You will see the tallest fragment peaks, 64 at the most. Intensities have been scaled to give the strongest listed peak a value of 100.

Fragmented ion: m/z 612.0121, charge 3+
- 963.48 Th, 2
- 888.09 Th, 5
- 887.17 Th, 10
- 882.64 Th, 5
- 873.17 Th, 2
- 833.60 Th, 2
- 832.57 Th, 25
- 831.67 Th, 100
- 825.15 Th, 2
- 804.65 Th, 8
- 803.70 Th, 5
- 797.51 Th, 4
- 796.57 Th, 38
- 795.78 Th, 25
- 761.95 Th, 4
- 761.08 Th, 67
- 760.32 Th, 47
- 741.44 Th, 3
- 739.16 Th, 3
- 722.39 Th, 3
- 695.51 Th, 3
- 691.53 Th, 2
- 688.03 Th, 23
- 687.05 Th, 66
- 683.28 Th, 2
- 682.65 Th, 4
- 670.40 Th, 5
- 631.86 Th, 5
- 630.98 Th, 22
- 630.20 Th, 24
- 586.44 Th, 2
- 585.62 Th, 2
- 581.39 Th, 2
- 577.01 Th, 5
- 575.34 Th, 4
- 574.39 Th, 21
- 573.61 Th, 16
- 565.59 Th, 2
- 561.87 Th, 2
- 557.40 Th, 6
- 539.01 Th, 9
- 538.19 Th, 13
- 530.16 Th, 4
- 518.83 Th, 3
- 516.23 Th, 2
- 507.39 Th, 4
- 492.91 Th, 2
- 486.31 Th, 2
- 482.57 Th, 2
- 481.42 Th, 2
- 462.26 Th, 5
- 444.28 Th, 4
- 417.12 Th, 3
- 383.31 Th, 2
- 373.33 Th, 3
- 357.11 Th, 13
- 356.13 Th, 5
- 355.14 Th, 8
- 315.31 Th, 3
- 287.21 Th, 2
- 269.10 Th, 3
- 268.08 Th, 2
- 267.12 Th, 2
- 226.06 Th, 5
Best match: ATAAFILANEHNVALFK(+4.03) (0.99)
Modifications: a SILAC label on K17; Precursor error: +3.2 ppm; Cleavages seen: 9 of 16; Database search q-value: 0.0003; Neutral mass: 1833.014 Da
Identified fragments:
- 963.48 Th, 2 [unassigned]
- 888.09 Th, 5 [unassigned]
- 887.17 Th, 10 [unassigned]
- 882.64 Th, 5 [unassigned]
- 873.17 Th, 2 [unassigned]
- 833.60 Th, 2 [unassigned]
- 832.57 Th, 25 [unassigned]
- 831.67 Th, 100 [y15^2]
- 825.15 Th, 2 [unassigned]
- 804.65 Th, 8 [unassigned]
- 803.70 Th, 5 [unassigned]
- 797.51 Th, 4 [unassigned]
- 796.57 Th, 38 [unassigned]
- 795.78 Th, 25 [y14^2]
- 761.95 Th, 4 [unassigned]
- 761.08 Th, 67 [unassigned]
- 760.32 Th, 47 [y13^2]
- 741.44 Th, 3 [b8-18]
- 739.16 Th, 3 [unassigned]
- 722.39 Th, 3 [unassigned]
- 695.51 Th, 3 [y6]
- 691.53 Th, 2 [unassigned]
- 688.03 Th, 23 [unassigned]
- 687.05 Th, 66 [y12^2]
- 683.28 Th, 2 [unassigned]
- 682.65 Th, 4 [unassigned]
- 670.40 Th, 5 [b7-18]
- 631.86 Th, 5 [unassigned]
- 630.98 Th, 22 [unassigned]
- 630.20 Th, 24 [y11^2]
- 586.44 Th, 2 [unassigned]
- 585.62 Th, 2 [unassigned]
- 581.39 Th, 2 [y5]
- 577.01 Th, 5 [unassigned]
- 575.34 Th, 4 [unassigned]
- 574.39 Th, 21 [unassigned]
- 573.61 Th, 16 [y10^2]
- 565.59 Th, 2 [unassigned]
- 561.87 Th, 2 [unassigned]
- 557.40 Th, 6 [b6-18]
- 539.01 Th, 9 [unassigned]
- 538.19 Th, 13 [y9^2]
- 530.16 Th, 4 [unassigned]
- 518.83 Th, 3 [unassigned]
- 516.23 Th, 2 [unassigned]
- 507.39 Th, 4 [unassigned]
- 492.91 Th, 2 [unassigned]
- 486.31 Th, 2 [unassigned]
- 482.57 Th, 2 [unassigned]
- 481.42 Th, 2 [unassigned]
- 462.26 Th, 5 [b5]
- 444.28 Th, 4 [b5-18]
- 417.12 Th, 3 [unassigned]
- 383.31 Th, 2 [unassigned]
- 373.33 Th, 3 [unassigned]
- 357.11 Th, 13 [unassigned]
- 356.13 Th, 5 [unassigned]
- 355.14 Th, 8 [unassigned]
- 315.31 Th, 3 [b4]
- 287.21 Th, 2 [unassigned]
- 269.10 Th, 3 [unassigned]
- 268.08 Th, 2 [unassigned]
- 267.12 Th, 2 [unassigned]
- 226.06 Th, 5 [unassigned]

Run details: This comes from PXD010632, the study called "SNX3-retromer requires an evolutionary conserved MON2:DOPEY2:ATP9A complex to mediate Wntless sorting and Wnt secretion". Species: Homo sapiens. Recorded for this sample: strain: RPE-1; material: cell lysate; extract: GFP nanotrap immunoprecipitation; silac channels: GFP (light), GFP-SNX3 (medium), GFP-SNX12 (heavy). Proteins were proteolysed with trypsin. Recorded with CID fragmentation (instrument: LTQ Orbitrap Velos). Fragment tolerance: 0.5 m/z.